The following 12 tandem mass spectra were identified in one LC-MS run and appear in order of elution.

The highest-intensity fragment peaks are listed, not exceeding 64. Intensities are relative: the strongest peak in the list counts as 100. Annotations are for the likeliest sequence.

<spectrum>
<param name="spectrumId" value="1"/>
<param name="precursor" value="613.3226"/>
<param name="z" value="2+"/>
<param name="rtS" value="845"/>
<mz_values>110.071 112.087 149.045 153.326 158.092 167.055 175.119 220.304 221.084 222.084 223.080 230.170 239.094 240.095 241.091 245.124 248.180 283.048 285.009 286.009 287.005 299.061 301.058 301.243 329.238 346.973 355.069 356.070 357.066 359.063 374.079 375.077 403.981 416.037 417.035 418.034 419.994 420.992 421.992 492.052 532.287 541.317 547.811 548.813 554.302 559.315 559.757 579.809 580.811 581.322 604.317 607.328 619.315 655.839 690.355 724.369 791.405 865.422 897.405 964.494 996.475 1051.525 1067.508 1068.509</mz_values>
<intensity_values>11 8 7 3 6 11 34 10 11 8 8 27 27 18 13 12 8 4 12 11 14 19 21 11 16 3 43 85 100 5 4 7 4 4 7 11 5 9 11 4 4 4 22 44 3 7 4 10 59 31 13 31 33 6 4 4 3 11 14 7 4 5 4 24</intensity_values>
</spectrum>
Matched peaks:
y1: 175.119
y5: 532.287
y6: 619.315
y8: 897.405
b1: 329.238
b3: 607.328
b6: 865.422
b7: 964.494
b8: 1051.525
y1-NH3: 158.092
y2-NH3: 245.124
a1: 301.243
p-H2O 2+: 604.317
immonium R-NH3: 112.087
tag ion: 230.170
Top hit: [TMT6plex]-VYDSNGVSR, confident
Formula: C49[13C]4H85N14[15N]O18 | Calculated monoisotopic mass: 1224.6302 Da | Share of listed intensity explained: 23% | Order not shown by the fragments: Y2-D3, N5-G6

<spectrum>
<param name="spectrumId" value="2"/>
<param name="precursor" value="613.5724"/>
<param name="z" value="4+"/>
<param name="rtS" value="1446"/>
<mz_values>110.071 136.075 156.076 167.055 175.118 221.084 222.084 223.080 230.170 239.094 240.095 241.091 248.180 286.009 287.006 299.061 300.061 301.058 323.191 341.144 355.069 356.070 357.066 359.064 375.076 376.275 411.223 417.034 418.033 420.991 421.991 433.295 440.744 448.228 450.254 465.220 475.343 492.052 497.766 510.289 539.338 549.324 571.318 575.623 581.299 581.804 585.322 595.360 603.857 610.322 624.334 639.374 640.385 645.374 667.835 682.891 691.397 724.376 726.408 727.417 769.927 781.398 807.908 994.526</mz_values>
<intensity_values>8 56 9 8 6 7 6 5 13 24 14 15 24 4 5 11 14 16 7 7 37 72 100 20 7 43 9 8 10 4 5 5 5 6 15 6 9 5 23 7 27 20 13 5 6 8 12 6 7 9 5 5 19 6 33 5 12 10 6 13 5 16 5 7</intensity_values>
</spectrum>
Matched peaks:
y1: 376.275
y2: 539.338
y3: 640.385
y4: 727.417
b6 2+: 440.744
b7: 994.526
b7 2+: 497.766
b9 2+: 610.322
b10 2+: 667.835
b11 2+: 724.376
b12 2+: 781.398
internal PQD: 341.144
immonium H: 110.071
immonium Y: 136.075
tag ion: 230.170
Top hit: [TMT6plex]-QVGTHQNPQDLNYSTYK[TMT6plex], confident
Formula: C102[13C]8H169N27[15N]2O34 | Calculated monoisotopic mass: 2450.2596 Da | Share of listed intensity explained: 32% | Taxon: Oceanidesulfovibrio marinus | Order not shown by the fragments: Q1-Q6, P8-Q9

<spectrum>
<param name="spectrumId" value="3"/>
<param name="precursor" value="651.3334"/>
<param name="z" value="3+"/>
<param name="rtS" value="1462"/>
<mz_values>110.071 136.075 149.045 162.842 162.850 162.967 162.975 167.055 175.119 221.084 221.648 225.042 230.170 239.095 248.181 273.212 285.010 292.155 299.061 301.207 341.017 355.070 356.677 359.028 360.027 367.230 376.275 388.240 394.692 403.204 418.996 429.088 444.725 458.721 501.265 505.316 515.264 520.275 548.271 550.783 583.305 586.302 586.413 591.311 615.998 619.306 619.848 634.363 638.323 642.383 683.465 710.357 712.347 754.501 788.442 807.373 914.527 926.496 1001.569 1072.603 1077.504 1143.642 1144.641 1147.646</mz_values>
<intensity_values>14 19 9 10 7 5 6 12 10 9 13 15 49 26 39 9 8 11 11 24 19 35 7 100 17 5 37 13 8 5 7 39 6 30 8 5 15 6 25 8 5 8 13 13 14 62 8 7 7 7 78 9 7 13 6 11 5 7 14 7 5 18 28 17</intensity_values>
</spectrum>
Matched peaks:
y1: 376.275
y2: 505.316
y3: 634.363
b4 2+: 394.692
b5 2+: 458.721
b6 2+: 515.264
b7 2+: 550.783
b8 2+: 586.302
y9-H2O 2+: 638.323
immonium H: 110.071
immonium Y: 136.075
tag ion: 230.170
Top hit: [TMT6plex]-EYHEQLAAM[Oxidation]EEK[TMT6plex], probable
Formula: C79[13C]8H136N18[15N]2O28S | Calculated monoisotopic mass: 1950.9763 Da | Share of listed intensity explained: 19% | Order not shown by the fragments: E1-E4
Probably mixed in: [TMT6plex]-ASC[Carbamidomethyl]APPLK[TMT6plex], charge 2, m/z 651.39; its peaks: b2 388.240, b3 548.271, y3 586.413, b4 619.306, y4 683.465, y5 754.501, b7 926.496, y7 1001.569

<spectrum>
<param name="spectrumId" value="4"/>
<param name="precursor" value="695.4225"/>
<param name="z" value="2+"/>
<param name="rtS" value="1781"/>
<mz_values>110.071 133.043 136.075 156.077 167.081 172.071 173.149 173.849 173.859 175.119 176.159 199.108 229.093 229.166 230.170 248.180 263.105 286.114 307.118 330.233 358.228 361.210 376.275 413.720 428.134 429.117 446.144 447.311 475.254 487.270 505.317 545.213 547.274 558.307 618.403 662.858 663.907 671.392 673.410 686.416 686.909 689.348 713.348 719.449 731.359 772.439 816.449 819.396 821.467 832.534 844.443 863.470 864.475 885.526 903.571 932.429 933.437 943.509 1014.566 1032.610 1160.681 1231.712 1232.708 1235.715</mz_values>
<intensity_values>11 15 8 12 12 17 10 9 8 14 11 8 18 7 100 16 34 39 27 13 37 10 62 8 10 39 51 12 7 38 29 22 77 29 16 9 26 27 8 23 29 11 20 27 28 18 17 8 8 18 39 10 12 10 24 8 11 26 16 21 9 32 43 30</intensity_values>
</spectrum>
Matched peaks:
y1: 376.275
y2: 505.317
y3: 618.403
y4: 719.449
y5: 832.534
y6: 903.571
y7: 1032.610
b1: 358.228
b2: 487.270
b3: 558.307
b4: 671.392
b5: 772.439
b6: 885.526
b7: 1014.566
a1: 330.233
p-H2O 2+: 686.416
p-NH3 2+: 686.909
tag ion: 230.170
Top hit: [TMT6plex]-QEALTIEK[TMT6plex], confident
Formula: C56[13C]8H110N12[15N]2O19 | Calculated monoisotopic mass: 1388.8281 Da | Share of listed intensity explained: 38% | Order not shown by the fragments: none

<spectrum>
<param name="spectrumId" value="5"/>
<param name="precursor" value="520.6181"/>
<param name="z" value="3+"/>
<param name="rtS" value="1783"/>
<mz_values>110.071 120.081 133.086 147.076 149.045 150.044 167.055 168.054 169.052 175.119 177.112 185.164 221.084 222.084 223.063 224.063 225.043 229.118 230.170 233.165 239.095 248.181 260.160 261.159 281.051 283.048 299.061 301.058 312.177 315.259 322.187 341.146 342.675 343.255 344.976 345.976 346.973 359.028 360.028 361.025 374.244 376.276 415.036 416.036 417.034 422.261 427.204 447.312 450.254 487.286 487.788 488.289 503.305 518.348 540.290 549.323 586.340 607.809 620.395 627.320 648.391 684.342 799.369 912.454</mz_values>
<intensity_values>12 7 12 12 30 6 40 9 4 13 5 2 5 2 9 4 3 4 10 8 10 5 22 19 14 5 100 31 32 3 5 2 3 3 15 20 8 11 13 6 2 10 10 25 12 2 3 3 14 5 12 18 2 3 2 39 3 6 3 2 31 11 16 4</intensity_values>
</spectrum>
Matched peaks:
y1: 175.119
y2: 312.177
y3: 427.204
y4: 540.290
y5: 627.320
y6: 684.342
y6 2+: 342.675
y7: 799.369
y8: 912.454
b2: 450.254
b3: 549.323
b4: 648.391
a2: 422.261
a4: 620.395
immonium H: 110.071
tag ion: 230.170
Top hit: [TMT6plex]-GYVVIDGSLDHR, confident
Formula: C66[13C]4H111N18[15N]O21 | Calculated monoisotopic mass: 1558.8306 Da | Share of listed intensity explained: 26% | Taxon: Oceanidesulfovibrio marinus | Order not shown by the fragments: G1-Y2

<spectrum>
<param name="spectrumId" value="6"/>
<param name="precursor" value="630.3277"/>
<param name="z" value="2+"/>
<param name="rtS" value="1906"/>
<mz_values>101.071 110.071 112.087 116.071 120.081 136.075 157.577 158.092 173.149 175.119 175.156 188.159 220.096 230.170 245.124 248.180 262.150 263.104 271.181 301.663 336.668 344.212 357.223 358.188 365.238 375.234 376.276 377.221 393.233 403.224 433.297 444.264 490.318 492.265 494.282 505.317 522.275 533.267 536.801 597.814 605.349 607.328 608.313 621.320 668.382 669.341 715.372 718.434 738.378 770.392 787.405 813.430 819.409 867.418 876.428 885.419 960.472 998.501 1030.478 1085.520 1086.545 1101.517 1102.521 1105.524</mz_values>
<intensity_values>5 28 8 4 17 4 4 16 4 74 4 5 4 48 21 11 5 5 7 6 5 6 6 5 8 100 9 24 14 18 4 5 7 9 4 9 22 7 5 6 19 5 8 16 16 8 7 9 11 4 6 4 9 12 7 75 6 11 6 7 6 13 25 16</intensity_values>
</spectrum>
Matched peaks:
y1: 175.119
y2: 262.150
y3: 375.234
y6: 738.378
y7: 867.418
b1: 393.233
b2: 522.275
b3: 669.341
b4: 770.392
b5: 885.419
b6: 998.501
y1-NH3: 158.092
y2-NH3: 245.124
y3-H2O: 357.223
a1: 365.238
a2: 494.282
p-H2O 2+: 621.320
immonium R-NH3: 112.087
immonium F: 120.081
immonium Y: 136.075
tag ion: 230.170
Top hit: [TMT6plex]-YEFTDLSR, confident
Formula: C54[13C]4H87N12[15N]O18 | Calculated monoisotopic mass: 1258.6397 Da | Share of listed intensity explained: 56% | Order not shown by the fragments: none

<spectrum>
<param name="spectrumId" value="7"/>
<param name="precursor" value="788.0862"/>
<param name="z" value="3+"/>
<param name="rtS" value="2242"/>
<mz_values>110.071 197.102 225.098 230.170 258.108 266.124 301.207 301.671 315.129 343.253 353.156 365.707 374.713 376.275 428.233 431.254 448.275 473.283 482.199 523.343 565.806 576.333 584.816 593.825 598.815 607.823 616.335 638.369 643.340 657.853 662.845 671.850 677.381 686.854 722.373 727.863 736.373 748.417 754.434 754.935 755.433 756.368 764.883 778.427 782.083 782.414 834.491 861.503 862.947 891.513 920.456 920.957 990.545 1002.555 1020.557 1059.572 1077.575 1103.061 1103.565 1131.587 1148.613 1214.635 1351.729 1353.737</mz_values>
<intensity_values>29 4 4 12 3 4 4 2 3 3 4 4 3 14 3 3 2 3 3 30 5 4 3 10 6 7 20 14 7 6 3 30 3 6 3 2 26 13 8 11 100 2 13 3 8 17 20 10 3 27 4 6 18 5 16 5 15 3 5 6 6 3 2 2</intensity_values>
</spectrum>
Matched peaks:
y1: 376.275
y2: 523.343
y3: 638.369
y5: 834.491
y6: 891.513
y7: 1020.557
y8: 1148.613
y9 2+: 643.340
y10 2+: 686.854
b1: 301.207
b2: 448.275
b3: 576.333
b4: 677.381
b5: 748.417
b6: 861.503
b7: 990.545
b8: 1077.575
b9: 1214.635
b9 2+: 607.823
b10 2+: 671.850
b11 2+: 736.373
b12 2+: 764.883
b14 2+: 862.947
b15 2+: 920.456
y8-NH3: 1131.587
y8-H2O 2+: 565.806
b8-H2O: 1059.572
b9-H2O 2+: 598.815
b10-H2O 2+: 662.845
b11-NH3 2+: 727.863
b12-NH3 2+: 756.368
p-H2O 3+: 782.083
p-NH3 3+: 782.414
internal SH-CO: 197.102
internal SH: 225.098
internal QE: 258.108
internal HQ: 266.124
internal QEG: 315.129
internal SHQ: 353.156
internal ESHQ: 482.199
immonium H: 110.071
tag ion: 230.170
b15 2+ 13C: 920.957
Top hit: [TMT6plex]-AFQTAIESHQEGPVDFK[TMT6plex], confident
Formula: C101[13C]8H166N24[15N]2O32 | Calculated monoisotopic mass: 2361.2371 Da | Share of listed intensity explained: 68% | Order not shown by the fragments: P13-V14

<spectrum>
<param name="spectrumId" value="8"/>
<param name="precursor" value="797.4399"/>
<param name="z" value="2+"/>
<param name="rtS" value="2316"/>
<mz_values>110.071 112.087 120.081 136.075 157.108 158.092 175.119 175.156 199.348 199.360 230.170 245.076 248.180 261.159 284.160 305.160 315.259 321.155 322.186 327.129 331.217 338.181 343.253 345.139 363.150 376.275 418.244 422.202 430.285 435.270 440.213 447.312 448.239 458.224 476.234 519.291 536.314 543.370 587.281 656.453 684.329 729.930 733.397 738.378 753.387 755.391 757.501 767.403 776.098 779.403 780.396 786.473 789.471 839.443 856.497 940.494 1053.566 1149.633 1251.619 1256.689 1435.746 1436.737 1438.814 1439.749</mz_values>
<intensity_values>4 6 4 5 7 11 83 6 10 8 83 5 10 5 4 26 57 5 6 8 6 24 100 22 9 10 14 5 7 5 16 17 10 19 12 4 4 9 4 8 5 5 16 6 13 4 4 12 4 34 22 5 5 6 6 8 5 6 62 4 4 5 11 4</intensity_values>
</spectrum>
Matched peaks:
y1: 175.119
y2: 338.181
y6: 738.378
y11: 1251.619
b1: 343.253
b6: 856.497
b10: 1256.689
y1-H2O: 157.108
y1-NH3: 158.092
y2-NH3: 321.155
a1: 315.259
immonium R-NH3: 112.087
immonium Y: 136.075
tag ion: 230.170
Top hit: [TMT6plex]-IPTSVEIASEYR, probable
Formula: C68[13C]4H117N16[15N]O23 | Calculated monoisotopic mass: 1592.8613 Da | Share of listed intensity explained: 50% | Taxon: Oceanidesulfovibrio marinus | Order not shown by the fragments: P2-E6, I7-E10

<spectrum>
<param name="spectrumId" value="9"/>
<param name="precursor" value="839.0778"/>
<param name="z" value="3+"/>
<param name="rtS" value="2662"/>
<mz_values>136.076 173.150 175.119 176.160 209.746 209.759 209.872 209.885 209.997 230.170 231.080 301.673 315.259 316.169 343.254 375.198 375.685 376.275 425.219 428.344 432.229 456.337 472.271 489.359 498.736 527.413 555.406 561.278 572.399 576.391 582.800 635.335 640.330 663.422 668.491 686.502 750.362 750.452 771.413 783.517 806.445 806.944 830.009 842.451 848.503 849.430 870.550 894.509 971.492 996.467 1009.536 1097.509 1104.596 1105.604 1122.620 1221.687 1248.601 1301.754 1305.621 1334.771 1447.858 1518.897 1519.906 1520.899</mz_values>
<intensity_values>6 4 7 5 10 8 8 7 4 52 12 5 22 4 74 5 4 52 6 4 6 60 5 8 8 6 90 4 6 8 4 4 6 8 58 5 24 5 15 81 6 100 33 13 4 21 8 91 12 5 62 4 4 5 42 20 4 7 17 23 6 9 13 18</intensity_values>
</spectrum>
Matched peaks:
y1: 175.119
y3: 375.198
y4: 561.278
y6: 771.413
y7: 842.451
y8: 971.492
y10: 1248.601
y11: 1305.621
b3: 472.271
b4: 635.335
b5: 750.362
b6: 849.430
b7: 996.467
b8: 1097.509
immonium Y: 136.076
tag ion: 230.170
Top hit: [TMT6plex]-GGQYDVM[Oxidation]TIGNYEAPIWAER, probable
Formula: C109[13C]4H168N27[15N]O35S | Calculated monoisotopic mass: 2514.2052 Da | Share of listed intensity explained: 16% | Order not shown by the fragments: G1-Q3, N11-Y12, P15-I16, A18-E19

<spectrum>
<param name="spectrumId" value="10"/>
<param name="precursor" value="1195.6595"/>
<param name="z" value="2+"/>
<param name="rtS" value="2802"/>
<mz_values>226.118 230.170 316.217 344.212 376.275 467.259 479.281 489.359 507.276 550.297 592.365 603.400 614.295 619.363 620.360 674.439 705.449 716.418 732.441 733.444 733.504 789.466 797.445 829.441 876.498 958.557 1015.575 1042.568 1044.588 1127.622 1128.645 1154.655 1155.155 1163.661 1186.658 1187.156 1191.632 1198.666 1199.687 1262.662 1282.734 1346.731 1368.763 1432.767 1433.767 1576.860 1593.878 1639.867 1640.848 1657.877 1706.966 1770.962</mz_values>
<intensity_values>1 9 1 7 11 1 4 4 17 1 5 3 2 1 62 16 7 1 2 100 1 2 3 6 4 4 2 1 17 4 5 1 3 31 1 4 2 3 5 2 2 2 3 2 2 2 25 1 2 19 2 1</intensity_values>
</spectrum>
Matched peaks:
y1: 376.275
y2: 489.359
y3: 603.400
y4: 674.439
y5: 789.466
y6: 876.498
y8: 1044.588
y9: 1191.632
y10: 1262.662
y12: 1432.767
y14: 1657.877
y14 2+: 829.441
y15: 1770.962
b1: 344.212
b2: 507.276
b3: 620.360
b4: 733.444
b6: 958.557
b7: 1015.575
b9: 1199.687
b10: 1346.731
y9-CH4SO: 1127.622
y10-CH4SO: 1198.666
y12-CH4SO: 1368.763
y14-CH4SO: 1593.878
y14-H2O: 1639.867
y14-NH3: 1640.848
y14-CH4SO 2+: 797.445
y15-CH4SO: 1706.966
b4-NH3: 716.418
b10-CH4SO: 1282.734
a1: 316.217
a2: 479.281
a3: 592.365
a4: 705.449
p-CH4SO 2+: 1163.661
p-H2O 2+: 1186.658
p-NH3 2+: 1187.156
internal PQ: 226.118
internal PQGLA: 467.259
internal PQGLAM[Oxidation]: 614.295
tag ion: 230.170
y12 13C: 1433.767
Top hit: [TMT6plex]-NYLIPQGLAM[Oxidation]PASDANLK[TMT6plex], confident
Formula: C101[13C]8H178N24[15N]2O31S | Calculated monoisotopic mass: 2389.3081 Da | Share of listed intensity explained: 96% | Taxon: Oceanidesulfovibrio marinus | Order not shown by the fragments: P5-Q6, P11-A12

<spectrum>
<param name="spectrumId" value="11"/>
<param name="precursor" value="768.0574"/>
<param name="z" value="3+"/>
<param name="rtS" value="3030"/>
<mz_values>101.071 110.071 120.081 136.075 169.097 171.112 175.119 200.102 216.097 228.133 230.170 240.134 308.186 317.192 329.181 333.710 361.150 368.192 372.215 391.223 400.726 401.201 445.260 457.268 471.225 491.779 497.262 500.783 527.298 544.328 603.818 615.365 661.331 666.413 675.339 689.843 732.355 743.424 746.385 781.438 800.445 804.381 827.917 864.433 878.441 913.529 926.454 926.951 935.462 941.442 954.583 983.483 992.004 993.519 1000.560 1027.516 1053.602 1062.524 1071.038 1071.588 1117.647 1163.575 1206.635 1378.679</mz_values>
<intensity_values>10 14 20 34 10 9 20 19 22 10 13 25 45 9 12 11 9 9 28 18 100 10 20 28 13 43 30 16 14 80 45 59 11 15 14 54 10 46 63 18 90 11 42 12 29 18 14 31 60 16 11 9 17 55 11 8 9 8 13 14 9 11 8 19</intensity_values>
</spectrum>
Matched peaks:
y1: 175.119
y3: 317.192
y7: 675.339
y8: 804.381
y9: 941.442
y9 2+: 471.225
b6: 864.433
b9: 1163.575
immonium H: 110.071
immonium F: 120.081
tag ion: 230.170
Top hit: [TMT6plex]-AGEFETLADVVHEVGSDAAR, probable
Formula: C96[13C]4H157N26[15N]O35 | Calculated monoisotopic mass: 2301.1440 Da | Share of listed intensity explained: 10% | Taxon: Oceanidesulfovibrio marinus | Order not shown by the fragments: A1-T6, L7-D9, V14-D17

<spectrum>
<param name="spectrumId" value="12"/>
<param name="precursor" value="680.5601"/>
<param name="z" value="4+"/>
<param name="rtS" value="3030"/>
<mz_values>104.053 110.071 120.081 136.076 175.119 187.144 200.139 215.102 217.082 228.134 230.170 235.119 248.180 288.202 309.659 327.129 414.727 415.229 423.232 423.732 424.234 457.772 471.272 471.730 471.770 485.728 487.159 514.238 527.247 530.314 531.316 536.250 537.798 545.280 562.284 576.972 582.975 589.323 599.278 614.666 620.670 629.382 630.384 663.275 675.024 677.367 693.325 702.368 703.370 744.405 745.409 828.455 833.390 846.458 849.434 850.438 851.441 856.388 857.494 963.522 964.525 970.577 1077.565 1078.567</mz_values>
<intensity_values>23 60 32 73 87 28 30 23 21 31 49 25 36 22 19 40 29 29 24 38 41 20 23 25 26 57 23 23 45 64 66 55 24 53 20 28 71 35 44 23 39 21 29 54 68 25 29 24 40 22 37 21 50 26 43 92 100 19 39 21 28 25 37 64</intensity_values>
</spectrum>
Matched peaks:
y1: 175.119
y5: 663.275
b3: 562.284
b4: 693.325
b5: 856.388
y5-CH4SO: 599.278
immonium M: 104.053
immonium Y: 136.076
tag ion: 230.170
Top hit: [TMT6plex]-TAC[Carbamidomethyl]MYIC[Carbamidomethyl]PNDLM[Oxidation]ILDPDEM[Oxidation]R, probable
Formula: C110[13C]4H184N27[15N]O38S5 | Calculated monoisotopic mass: 2718.2034 Da | Share of listed intensity explained: 16% | Taxon: Oceanidesulfovibrio marinus | Order not shown by the fragments: T1-C3, I6-D15, P16-M19

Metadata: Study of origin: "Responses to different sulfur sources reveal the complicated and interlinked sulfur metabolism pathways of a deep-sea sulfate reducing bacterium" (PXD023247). This sample is of Oceanidesulfovibrio marinus origin. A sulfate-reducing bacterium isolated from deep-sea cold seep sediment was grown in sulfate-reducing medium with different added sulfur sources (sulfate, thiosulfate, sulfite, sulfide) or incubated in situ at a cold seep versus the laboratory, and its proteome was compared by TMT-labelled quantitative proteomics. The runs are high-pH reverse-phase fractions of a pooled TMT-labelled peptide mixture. Recorded for this sample: run type: fraction series; strain: CS1; material: cells. The proteins had been digested by trypsin. Instrument: Q Exactive Plus; fragmentation: HCD.